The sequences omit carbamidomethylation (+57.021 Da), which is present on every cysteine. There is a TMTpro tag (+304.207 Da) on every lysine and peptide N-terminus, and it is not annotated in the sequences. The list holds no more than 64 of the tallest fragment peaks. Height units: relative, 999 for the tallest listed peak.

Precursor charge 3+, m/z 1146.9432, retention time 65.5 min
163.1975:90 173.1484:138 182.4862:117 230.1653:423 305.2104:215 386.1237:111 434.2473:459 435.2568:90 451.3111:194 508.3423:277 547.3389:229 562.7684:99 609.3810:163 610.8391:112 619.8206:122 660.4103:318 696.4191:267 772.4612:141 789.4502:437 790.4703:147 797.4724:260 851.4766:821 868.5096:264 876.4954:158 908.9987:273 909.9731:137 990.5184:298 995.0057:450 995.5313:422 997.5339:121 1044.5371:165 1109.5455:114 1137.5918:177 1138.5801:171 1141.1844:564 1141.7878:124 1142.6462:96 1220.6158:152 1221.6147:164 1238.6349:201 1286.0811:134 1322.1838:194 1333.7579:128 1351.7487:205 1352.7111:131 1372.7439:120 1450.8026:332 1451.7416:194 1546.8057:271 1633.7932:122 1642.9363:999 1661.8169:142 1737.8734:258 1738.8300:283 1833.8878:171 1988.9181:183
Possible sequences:
1) ELLESNFTLVGDDGTNKEATSTGK (confident)
Mods: only the fixed ones
Error: -7.8 ppm
Intensity explained: 53%
Bond coverage: 20 of 23
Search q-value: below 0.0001
Order not fixed by the main ion series: G11-D12, G14-T15, N16-K17
Peaks accounted for: y11^2 (851.4766), b1 (434.2473), y14^2 (995.0057), b4 (789.4502), b10 (1450.8026), b3 (660.4103), b6 (990.5184), y2 (508.3423), y12^2 (908.9987), y4 (696.4191), y6 (868.5096), y5 (797.4724), b13 (1737.8734), b2 (547.3389), cleaved tag (305.2104), b9 (1351.7487), b8 (1238.6349), y1 (451.3111), b7 (1137.5918), y15^2 (1044.5371), b8-NH3 (1221.6147), y3 (609.3810), b5 (876.4954), y9^2 (772.4612), b9-H2O (1333.7579), y7 (997.5339)

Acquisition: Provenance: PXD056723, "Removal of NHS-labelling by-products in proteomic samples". Species listed for the study: Homo sapiens and Bos taurus. The study develops a post-labelling treatment to reverse over-labelling of serine, threonine and tyrosine residues by NHS-ester isobaric (TMT) reagents, aiming to improve identification and quantitation. A BSA/casein digest was treated with methanol, ammonium hydroxide, hydroxylamine or methylamine, and TMTpro-labelled Expi293 human cell peptides were quenched with Tris, hydroxylamine or methylamine, then pooled and phospho-enriched to test compatibility with phosphopeptides. Experimental condition: strain: Expi293; material: cell line tryptic peptides; treatment: Tris quench. Digest: trypsin. The peptide ions were fragmented by HCD; the mass spectrometer was Orbitrap Ascend.